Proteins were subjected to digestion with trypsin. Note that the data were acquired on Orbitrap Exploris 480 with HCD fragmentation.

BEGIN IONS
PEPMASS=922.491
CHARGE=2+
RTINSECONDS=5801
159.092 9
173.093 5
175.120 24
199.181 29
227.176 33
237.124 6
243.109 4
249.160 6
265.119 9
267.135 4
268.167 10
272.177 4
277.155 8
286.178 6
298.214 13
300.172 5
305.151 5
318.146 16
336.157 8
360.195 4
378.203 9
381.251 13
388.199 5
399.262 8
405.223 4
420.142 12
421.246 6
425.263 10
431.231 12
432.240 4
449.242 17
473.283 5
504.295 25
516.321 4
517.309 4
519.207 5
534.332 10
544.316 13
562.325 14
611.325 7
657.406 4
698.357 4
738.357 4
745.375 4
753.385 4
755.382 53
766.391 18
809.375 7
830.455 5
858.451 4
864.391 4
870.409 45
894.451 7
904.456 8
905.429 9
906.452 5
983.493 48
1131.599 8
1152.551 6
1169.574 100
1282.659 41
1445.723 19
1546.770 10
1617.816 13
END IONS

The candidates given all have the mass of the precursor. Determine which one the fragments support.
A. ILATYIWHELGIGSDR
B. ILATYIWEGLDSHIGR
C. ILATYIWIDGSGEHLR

Chosen: C (ILATYIWIDGSGEHLR).

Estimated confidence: near certain, 99%
Fragment assignments: 159.092 [imm W], 173.093 [AT internal], 175.120 [y1], 199.181 [a2], 227.176 [b2], 237.124 [TY-CO internal], 249.160 [YI-CO internal], 265.119 [TY internal], 268.167 [LAT-H2O internal], 272.177 [IW-CO internal], 277.155 [YI internal], 286.178 [LAT internal], 298.214 [b3], 300.172 [IW internal], 318.146 [ATY-H2O internal], 336.157 [ATY internal], 360.195 [TYI-H2O internal], 378.203 [TYI internal], 381.251 [b4-H2O], 399.262 [b4], 425.263 [y3], 449.242 [LATY internal], 534.332 [a5], 544.316 [b5-H2O], 562.325 [b5], 611.325 [y5], 657.406 [b6-H2O], 698.357 [y6], 738.357 [y7-NH3], 755.382 [y7], 870.409 [y8], 983.493 [y9], 1152.551 [y10-NH3], 1169.574 [y10], 1282.659 [y11], 1445.723 [y12], 1546.770 [y13], 1617.816 [y14]